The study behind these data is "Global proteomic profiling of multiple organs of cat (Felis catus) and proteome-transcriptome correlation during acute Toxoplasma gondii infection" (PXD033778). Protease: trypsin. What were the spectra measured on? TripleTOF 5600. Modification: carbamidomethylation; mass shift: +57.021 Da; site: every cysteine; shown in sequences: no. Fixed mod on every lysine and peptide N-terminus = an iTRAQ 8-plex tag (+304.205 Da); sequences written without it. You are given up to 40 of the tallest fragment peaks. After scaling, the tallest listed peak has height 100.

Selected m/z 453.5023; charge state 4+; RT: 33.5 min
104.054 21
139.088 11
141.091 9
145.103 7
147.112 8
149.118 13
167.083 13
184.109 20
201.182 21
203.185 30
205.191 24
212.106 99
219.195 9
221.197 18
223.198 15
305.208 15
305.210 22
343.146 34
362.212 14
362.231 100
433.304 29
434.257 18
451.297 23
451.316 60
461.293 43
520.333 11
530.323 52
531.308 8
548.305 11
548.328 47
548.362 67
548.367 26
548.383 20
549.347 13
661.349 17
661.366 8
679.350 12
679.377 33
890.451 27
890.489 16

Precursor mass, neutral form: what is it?
1809.980 Da [(m/z − 1.00728) × 4].

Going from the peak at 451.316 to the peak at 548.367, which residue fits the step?
That is a gap of 97.051, so it matches proline (P) (residue mass 97.053).

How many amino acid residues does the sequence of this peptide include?
Number of residues: 11.

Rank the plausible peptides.
#1 GVSMPNMLEPK [firm]

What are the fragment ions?
  451.32 y1
  548.37 y2
  362.23 b1
  548.33 b3
  679.38 b4
  530.32 b3-H2O
  661.37 b4-H2O
  433.30 a2
  520.33 a3
  104.05 imm. M
  305.21 tag ion

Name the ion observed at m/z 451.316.
m/z 451.316, ion y1, the last residue (K), charge 1+.

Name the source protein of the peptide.
Actin binding LIM protein 1 (ABLIM1, A0ABI7WTD5), residues 756 to 766.

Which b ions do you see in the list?
b1, b3 and b4.